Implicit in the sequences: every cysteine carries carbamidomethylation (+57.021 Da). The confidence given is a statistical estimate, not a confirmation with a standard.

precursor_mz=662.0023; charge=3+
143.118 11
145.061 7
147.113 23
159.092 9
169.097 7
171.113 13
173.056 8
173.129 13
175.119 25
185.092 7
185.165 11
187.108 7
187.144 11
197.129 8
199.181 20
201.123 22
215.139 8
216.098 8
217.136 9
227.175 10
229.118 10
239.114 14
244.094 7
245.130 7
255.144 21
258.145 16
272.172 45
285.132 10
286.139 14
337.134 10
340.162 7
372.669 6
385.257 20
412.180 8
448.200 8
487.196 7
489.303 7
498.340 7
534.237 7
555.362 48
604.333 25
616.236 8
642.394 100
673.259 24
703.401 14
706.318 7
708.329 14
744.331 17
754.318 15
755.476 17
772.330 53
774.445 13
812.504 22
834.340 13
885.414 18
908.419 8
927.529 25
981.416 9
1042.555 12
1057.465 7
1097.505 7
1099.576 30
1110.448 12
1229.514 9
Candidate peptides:
#1 THTM[Oxidation]EGVIGDN[Deamidated]GLSGIIPR (secure, 99%)
Theoretical neutral mass: 1982.9731 Da | Mass error: +6.0 ppm | Explained intensity: 72% | Bonds covered: 17 of 18 | Protein match: Kinesin heavy chain (unc-116, P34540) | Location: 95-113 | Residues whose order the peaks leave open: T1-H2
Fragment ions: 143.118 is internal IG-CO, 145.061 is internal SG, 171.113 is internal IG, 173.056 is internal GD, 173.129 is internal LS-CO, 175.119 is y1, 199.181 is internal II-CO, 201.123 is internal LS, 227.175 is internal II, 239.114 is b2, 255.144 is y2-NH3, 258.145 is internal GLS, 272.172 is y2, 286.139 is internal EGV, 337.134 is b6 2+, 340.162 is b3, 385.257 is y3, 487.196 is b4, 498.340 is y4, 555.362 is y5, 616.236 is b5, 642.394 is y6, 673.259 is b6, 706.318 is b14-H2O 2+, 708.329 is b7-CH4SO, 744.331 is a7, 754.318 is b7-H2O, 755.476 is y7, 772.330 is b7, 812.504 is y8, 885.414 is b8, 927.529 is y9, 1042.555 is y10, 1057.465 is b10, 1099.576 is y11, 1229.514 is b12

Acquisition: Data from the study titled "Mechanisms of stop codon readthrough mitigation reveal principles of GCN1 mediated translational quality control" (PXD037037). Species in the dataset: Caenorhabditis elegans and Homo sapiens. Digestion of the proteins employed trypsin. Acquired on Q Exactive HF with HCD.